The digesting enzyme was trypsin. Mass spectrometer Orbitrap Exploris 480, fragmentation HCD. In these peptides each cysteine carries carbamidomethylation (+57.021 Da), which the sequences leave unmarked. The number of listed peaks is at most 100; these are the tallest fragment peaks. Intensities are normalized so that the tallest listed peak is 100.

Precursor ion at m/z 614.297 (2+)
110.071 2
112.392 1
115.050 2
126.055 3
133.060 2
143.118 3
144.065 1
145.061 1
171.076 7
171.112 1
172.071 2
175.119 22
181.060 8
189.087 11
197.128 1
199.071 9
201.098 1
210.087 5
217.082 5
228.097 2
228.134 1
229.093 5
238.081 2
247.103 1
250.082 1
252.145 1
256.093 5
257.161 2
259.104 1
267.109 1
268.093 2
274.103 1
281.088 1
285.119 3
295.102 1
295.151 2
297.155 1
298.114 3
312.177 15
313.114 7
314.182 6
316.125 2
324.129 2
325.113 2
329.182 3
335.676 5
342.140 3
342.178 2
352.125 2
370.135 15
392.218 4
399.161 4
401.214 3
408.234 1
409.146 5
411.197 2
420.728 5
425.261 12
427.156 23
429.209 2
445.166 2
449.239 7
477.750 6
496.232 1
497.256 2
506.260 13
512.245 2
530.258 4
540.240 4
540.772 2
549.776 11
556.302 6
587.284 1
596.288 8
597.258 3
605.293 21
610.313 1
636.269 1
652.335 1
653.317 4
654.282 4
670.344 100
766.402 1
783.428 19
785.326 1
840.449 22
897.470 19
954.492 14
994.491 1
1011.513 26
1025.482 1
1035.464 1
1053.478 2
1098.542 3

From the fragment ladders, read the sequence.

Given a precursor m/z of 614.297 and a charge of 2+, the neutral mass equals 1226.579 Da.

y series, read from the C-terminus, starting from water plus a proton (19.018):
y1 175.119: +156.101 = R
y2 312.177: +137.058 = H
y3 425.261: +113.084 = L/I
y4 556.302: +131.041 = M
y ion 670.344: +114.042 = tentatively N, or G + G
y ion 783.428: +113.084 = L/I
y ion 840.449: +57.021 = G
y ion 897.470: +57.021 = G
y ion 954.492: +57.022 = G
y ion 1011.513: +57.021 = G
y ion 1098.542: +87.029 = S
MH+ minus the last y ion: 129.04 = E

From the N-terminus, the b series, with one proton (1.007) as its origin:
b2 217.082: +216.075 = a gap that fits D + T, or E + S (order open)
b3 274.103: +57.021 = G
b ion 445.166: +171.063 = a gap that fits G + N (order open)
b ion 1053.478: +608.312 = an open gap
Beyond the last b ion, up to the whole peptide (MH+, less water): 156.10 = R

Partial sequence: ESGGGGL[114.042 Da]MLHR. Each L may be isoleucine.

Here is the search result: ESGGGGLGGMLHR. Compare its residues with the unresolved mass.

Gap 114.042 -> GG (114.043)
Calculated mass 1226.583 Da; observed 1226.579 Da.

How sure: 0.99
Peak labels:
  110.07 Imm-H
  115.05 int. GG
  143.12 int. GL-CO
  145.06 int. SG
  171.11 int. GL
  172.07 int. GGG
  175.12 y1+
  189.09 a2+
  199.07 b2-H2O+
  217.08 b2+
  228.13 int. GGL
  229.09 int. GGGG
  256.09 b3-H2O+
  259.10 int. SGGG
  274.10 b3+
  295.15 y2-NH3+
  312.18 y2+
  313.11 b4-H2O+
  335.68 y6++
  370.14 b5-H2O+
  392.22 y7++
  408.23 y3-NH3+
  420.73 y8++
  425.26 y3+
  427.16 b6-H2O+
  445.17 b6+
  449.24 y9++
  477.75 y10++
  506.26 y11++
  540.24 b7-H2O+
  540.77 y12-H2O++
  549.78 y12++
  556.30 y4+
  597.26 b8-H2O+
  605.29 precursor-H2O++
  653.32 y6-NH3+
  654.28 b9-H2O+
  670.34 y6+
  766.40 y7-NH3+
  783.43 y7+
  785.33 b10-H2O+
  840.45 y8+
  897.47 y9+
  954.49 y10+
  994.49 y11-NH3+
  1011.51 y11+
  1025.48 a12+
  1035.46 b12-H2O+
  1053.48 b12+
  1098.54 y12+